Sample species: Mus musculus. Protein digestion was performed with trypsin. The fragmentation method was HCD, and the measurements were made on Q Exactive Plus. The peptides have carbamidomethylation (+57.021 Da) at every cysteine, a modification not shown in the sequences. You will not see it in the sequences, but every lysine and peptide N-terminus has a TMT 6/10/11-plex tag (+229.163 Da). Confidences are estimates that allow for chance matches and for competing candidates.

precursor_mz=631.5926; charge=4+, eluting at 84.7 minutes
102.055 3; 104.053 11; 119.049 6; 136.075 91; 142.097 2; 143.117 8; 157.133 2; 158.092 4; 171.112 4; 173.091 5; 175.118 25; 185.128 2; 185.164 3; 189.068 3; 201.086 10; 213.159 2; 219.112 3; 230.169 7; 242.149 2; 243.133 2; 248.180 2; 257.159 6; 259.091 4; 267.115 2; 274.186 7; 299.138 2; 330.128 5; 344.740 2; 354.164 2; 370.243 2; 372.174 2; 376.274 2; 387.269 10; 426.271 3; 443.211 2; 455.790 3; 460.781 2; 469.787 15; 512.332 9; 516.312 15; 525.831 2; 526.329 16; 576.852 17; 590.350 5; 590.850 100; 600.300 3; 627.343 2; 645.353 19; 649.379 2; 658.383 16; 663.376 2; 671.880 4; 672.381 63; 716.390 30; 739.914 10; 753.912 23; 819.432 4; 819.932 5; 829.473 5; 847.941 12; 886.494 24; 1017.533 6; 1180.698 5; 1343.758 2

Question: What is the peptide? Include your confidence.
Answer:
#1 TKYSLEYYMGLAEELVR [near certain, 99%]

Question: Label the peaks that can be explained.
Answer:
  590.850 b6++
  136.075 Y immonium
  672.381 b7++
  716.390 y6+
  175.118 y1+
  886.494 y8+
  753.912 b8++
  645.353 y5+
  526.329 b5++
  469.787 b4++
  516.312 y4+
  847.941 b10++
  104.053 M immonium
  201.086 internal-AE
  387.269 y3+
  143.117 internal-GL-CO
  274.186 y2+
  230.169 tag ion
  1017.533 y9+
  257.159 y2-NH3+
  330.128 internal-AEE
  829.473 y7+
  819.932 b9++ isotope
  173.091 internal-AE-CO
  1180.698 b6+
  819.432 b9++
  171.112 internal-GL
  259.091 internal-EE
  158.092 y1-NH3+
  102.055 E immonium
  189.068 internal-MG
  426.271 b3++
  185.164 internal-LV-CO
  443.211 internal-LAEE
  370.243 y3-NH3+
  243.133 internal-LE
  460.781 b4-H2O++
  213.159 internal-LV
  242.149 internal-GLA
  354.164 internal-EEL-H2O
  1343.758 b7+
  185.128 internal-LA
  344.740 b2++
  157.133 internal-LA-CO
  663.376 b7-H2O++
  372.174 internal-EEL